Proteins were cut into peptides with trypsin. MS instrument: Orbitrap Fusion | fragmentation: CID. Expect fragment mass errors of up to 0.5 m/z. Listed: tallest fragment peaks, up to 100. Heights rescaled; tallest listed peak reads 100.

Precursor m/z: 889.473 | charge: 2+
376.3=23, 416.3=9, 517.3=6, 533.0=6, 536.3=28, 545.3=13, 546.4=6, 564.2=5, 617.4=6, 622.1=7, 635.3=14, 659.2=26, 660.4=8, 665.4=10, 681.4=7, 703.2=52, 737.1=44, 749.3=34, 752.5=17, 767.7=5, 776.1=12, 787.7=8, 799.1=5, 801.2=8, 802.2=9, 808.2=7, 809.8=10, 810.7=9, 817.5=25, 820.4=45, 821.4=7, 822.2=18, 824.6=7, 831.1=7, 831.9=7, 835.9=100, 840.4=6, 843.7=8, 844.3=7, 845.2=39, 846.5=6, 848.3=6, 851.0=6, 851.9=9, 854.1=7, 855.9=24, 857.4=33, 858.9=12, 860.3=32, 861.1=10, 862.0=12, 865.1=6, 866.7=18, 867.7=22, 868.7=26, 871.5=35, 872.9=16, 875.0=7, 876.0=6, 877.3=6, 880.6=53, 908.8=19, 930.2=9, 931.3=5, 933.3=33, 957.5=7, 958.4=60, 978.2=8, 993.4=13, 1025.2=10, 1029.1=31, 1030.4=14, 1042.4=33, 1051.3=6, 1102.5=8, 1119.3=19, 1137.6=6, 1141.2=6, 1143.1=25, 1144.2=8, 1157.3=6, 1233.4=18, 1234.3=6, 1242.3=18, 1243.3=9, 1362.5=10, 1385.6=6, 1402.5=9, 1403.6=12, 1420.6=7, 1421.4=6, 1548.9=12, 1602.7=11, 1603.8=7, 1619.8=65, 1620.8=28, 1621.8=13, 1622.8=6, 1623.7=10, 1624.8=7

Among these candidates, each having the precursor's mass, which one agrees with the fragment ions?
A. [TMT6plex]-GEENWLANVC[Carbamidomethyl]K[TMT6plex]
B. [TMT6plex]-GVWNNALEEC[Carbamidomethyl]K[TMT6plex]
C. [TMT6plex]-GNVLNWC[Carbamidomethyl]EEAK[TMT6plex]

Pick A, [TMT6plex]-GEENWLANVC[Carbamidomethyl]K[TMT6plex]. Matched fragment ions of the b and y series: 20 for A, 8 for B and 4 for C.

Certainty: 0.99
Ion assignments: 376.3 = y1 | 416.3 = b2 | 517.3 = a3 | 536.3 = y2 | 545.3 = b3 | 546.4 = b3 isotope | 635.3 = y3 | 659.2 = b4 | 660.4 = b4 isotope | 749.3 = y4 | 820.4 = y5 | 821.4 = y5 isotope | 845.2 = b5 | 880.6 = precursor-H2O++ | 933.3 = y6 | 958.4 = b6 | 1102.5 = y7-NH3 | 1119.3 = y7 | 1233.4 = y8 | 1234.3 = y8 isotope | 1362.5 = y9 | 1385.6 = b10-NH3 | 1402.5 = b10